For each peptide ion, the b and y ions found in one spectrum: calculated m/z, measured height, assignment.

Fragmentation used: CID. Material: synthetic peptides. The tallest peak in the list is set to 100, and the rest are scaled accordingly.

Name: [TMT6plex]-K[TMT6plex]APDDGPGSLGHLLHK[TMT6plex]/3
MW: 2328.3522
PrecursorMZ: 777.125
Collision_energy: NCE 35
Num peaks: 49
313.713 3 y3 2+
329.736 3 b2 2+
370.255 3 y4 2+
376.276 56 y1
378.263 2 b3 2+
435.776 21 b4 2+
438.784 11 y5 2+
467.295 11 y6 2+
493.290 87 b5 2+
513.335 53 y2
521.800 8 b6 2+
523.837 8 y7 2+
567.353 5 y8 2+
570.327 11 b7 2+
587.428 13 b1
595.864 18 y9 2+
598.837 6 b8 2+
626.419 56 y3
642.353 18 b9 2+
644.390 11 y10 2+
658.465 15 b2
672.901 94 y11 2+
698.895 29 b10 2+
727.406 34 b11 2+
730.415 44 y12 2+
739.503 34 y4
755.518 100 b3
787.928 2 y13 2+
795.936 60 b12 2+
836.454 13 y14 2+
852.478 27 b13 2+
870.545 31 b4
871.973 18 y15 2+
876.562 16 y5
909.020 56 b14 2+
933.583 21 y6
977.549 24 b15 2+
985.572 92 b5
1042.593 11 b6
1046.667 8 y7
1133.699 5 y8
1139.646 3 b7
1190.721 3 y9
1196.668 3 b8
1283.700 2 b9
1344.795 21 y11
1396.784 39 b10
1453.805 5 b11
1459.822 8 y12

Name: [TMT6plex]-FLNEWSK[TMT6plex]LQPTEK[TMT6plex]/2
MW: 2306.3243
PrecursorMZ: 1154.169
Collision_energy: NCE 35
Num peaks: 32
376.276 16 y1
377.239 8 b1
490.323 6 b2
505.318 9 y2
604.366 10 b3
606.366 5 y3
694.929 3 y8 2+
703.419 97 y4
733.408 19 b4
787.969 15 y9 2+
802.964 16 b9 2+
831.477 14 y5
851.490 2 b10 2+
852.490 3 y10 2+
902.014 6 b11 2+
909.512 9 y11 2+
919.488 13 b5
944.561 24 y6
966.535 30 b12 2+
1006.520 10 b6
1301.819 13 y7
1363.777 30 b7
1388.851 27 y8
1476.861 32 b8
1574.931 20 y9
1604.920 100 b9
1701.973 1 b10
1703.973 5 y10
1803.021 3 b11
1818.016 11 y11
1931.100 9 y12
1932.063 11 b12

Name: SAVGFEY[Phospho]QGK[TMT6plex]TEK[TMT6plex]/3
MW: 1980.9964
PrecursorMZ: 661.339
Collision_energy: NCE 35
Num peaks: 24
258.145 2 b3
303.687 1 y3 2+
315.166 4 b4
376.276 32 y1
462.235 6 b5
482.316 13 y4 2+
505.318 17 y2
510.826 37 y5 2+
574.856 18 y6 2+
591.277 11 b6
606.366 41 y3
688.826 39 b10 2+
696.370 58 y7 2+
739.350 6 b11 2+
760.892 26 y8 2+
803.871 15 b12 2+
834.307 41 b7
862.937 100 y10 2+
912.471 11 y11 2+
962.366 6 b8
963.624 3 y4
1019.387 3 b9
1020.645 2 y5
1148.704 2 y6